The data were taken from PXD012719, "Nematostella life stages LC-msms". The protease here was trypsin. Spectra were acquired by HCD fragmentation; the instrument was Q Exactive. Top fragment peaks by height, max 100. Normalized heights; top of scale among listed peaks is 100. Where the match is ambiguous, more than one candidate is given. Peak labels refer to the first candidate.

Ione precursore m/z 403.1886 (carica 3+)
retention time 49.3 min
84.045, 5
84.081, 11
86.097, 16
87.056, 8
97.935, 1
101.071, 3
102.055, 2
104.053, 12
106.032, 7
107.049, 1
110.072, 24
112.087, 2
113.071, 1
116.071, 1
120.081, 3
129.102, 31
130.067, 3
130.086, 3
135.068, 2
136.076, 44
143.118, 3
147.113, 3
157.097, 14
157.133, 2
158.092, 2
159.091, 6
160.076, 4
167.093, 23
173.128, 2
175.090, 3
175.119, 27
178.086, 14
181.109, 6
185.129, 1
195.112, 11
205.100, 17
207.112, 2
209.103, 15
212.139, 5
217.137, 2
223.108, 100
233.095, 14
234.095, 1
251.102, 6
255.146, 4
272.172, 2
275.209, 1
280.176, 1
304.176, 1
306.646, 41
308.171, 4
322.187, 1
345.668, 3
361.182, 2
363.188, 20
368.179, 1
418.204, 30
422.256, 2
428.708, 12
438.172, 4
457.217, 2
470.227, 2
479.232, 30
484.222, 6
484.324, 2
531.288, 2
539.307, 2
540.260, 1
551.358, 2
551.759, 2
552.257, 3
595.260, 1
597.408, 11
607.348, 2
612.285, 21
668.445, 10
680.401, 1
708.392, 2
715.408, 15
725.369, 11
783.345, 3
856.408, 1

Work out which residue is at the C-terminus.
Arginine, R.

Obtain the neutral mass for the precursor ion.
Neutral mass: 1206.544 Da; formula: (m/z − 1.00728) × 3.

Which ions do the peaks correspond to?
175.119	y1
361.182	y3
418.204	y4
612.285	y5
306.646	y5^2
725.369	y6
363.188	y6^2
856.408	y7
428.708	y7^2
479.232	y8^2
251.102	b2
158.092	y1-NH3
595.260	y5-NH3
470.227	y8-H2O^2
551.759	y9-H2O^2
233.095	b2-H2O
223.108	a2
280.176	internal LH[Carbamidomethyl]-CO
308.171	internal LH[Carbamidomethyl]
438.172	internal H[Carbamidomethyl]GAD
540.260	internal TMLH[Carbamidomethyl]
86.097	immonium L/I
104.053	immonium M
110.072	immonium H
112.087	immonium R-NH3
136.076	immonium Y
552.257	y9-H2O^2 isotope

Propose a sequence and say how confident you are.
SYTMLH[Carbamidomethyl]GADR
Confidence: probable

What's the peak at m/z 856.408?
The identity of the m/z 856.408 peak is y7: the last 7 residues (MLHGADR), charge 1+.